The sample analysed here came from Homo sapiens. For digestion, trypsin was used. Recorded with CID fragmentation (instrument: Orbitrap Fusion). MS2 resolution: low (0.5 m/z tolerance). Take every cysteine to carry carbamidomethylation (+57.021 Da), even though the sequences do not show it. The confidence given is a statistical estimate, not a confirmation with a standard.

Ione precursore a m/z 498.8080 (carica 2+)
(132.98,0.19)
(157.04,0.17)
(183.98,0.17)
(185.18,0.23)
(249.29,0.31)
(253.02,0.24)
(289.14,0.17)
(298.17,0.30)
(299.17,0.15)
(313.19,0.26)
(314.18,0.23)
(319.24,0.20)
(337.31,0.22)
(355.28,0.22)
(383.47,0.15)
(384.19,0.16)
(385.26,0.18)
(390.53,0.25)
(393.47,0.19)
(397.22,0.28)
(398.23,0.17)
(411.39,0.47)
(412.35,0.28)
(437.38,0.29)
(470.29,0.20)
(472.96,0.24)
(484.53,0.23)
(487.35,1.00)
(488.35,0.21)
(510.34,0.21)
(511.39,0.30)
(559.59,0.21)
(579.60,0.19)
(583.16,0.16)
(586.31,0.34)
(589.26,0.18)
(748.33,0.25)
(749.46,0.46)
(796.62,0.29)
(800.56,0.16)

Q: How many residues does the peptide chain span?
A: 10 amino acid residues.

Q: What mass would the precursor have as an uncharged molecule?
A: 995.601 Da, i.e. (m/z − 1.00728) × 2.

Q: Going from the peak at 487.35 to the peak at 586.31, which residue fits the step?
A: Here the gap is 98.96, a match for valine (V) with its residue mass of 99.07.

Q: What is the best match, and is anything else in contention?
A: ALLLVPASVN, probability 99%

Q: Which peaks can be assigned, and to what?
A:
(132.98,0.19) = y1
(157.04,0.17) = a2
(183.98,0.17) = unknown
(185.18,0.23) = b2
(249.29,0.31) = unknown
(253.02,0.24) = unknown
(289.14,0.17) = unknown
(298.17,0.30) = b3
(299.17,0.15) = unknown
(313.19,0.26) = unknown
(314.18,0.23) = unknown
(319.24,0.20) = y3
(337.31,0.22) = unknown
(355.28,0.22) = unknown
(383.47,0.15) = unknown
(384.19,0.16) = unknown
(385.26,0.18) = unknown
(390.53,0.25) = unknown
(393.47,0.19) = b4-H2O
(397.22,0.28) = unknown
(398.23,0.17) = unknown
(411.39,0.47) = b4
(412.35,0.28) = unknown
(437.38,0.29) = unknown
(470.29,0.20) = y5-NH3
(472.96,0.24) = unknown
(484.53,0.23) = unknown
(487.35,1.00) = y5
(488.35,0.21) = y5 M+1
(510.34,0.21) = b5
(511.39,0.30) = unknown
(559.59,0.21) = unknown
(579.60,0.19) = unknown
(583.16,0.16) = unknown
(586.31,0.34) = y6
(589.26,0.18) = unknown
(748.33,0.25) = unknown
(749.46,0.46) = unknown
(796.62,0.29) = unknown
(800.56,0.16) = unknown